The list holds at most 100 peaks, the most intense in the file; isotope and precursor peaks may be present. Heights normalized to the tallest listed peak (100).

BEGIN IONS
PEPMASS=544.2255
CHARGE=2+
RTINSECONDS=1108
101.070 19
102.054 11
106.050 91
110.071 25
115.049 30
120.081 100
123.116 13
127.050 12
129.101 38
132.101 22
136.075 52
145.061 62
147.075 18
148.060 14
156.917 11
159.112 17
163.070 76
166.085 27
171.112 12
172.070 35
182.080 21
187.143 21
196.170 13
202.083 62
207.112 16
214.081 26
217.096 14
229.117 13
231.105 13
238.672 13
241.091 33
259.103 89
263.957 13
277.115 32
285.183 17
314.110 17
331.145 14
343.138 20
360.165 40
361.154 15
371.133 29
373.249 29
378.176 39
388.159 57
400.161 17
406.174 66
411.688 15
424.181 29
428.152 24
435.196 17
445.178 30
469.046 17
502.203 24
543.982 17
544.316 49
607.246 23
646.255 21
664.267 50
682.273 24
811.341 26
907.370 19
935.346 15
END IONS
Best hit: GGGSFGGGSFGGGS
Chance of being right: 98%
Formula: C45H62N14O18; Cleavages seen: 8 of 13; Protein match: Keratin, type I cytoskeletal 10 (KRT10, P13645); Residues: 103-116; Observed mass: 1086.436 Da; Order not shown by the fragments: G6-S9
Ion assignments:
106.050 y1
115.049 b2
120.081 immonium F
145.061 y2-H2O
163.070 y2
172.070 b3
202.083 y3-H2O
241.091 b4-H2O
259.103 b4
277.115 y4
378.176 a5
388.159 b5-H2O
406.174 b5
424.181 y5
445.178 b6-H2O
502.203 b7-H2O
607.246 y8-H2O
646.255 b9-H2O
664.267 b9
682.273 y9
811.341 b10
907.370 b12-H2O

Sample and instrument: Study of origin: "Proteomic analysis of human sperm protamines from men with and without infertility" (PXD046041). Material from Homo sapiens was analysed. Sample conditions: material: sperm; extract: acid-extracted protamines, gel bands of protamine 1 and 2. The proteins had been digested by chymotrypsin. The spectra were recorded on Orbitrap Fusion Lumos.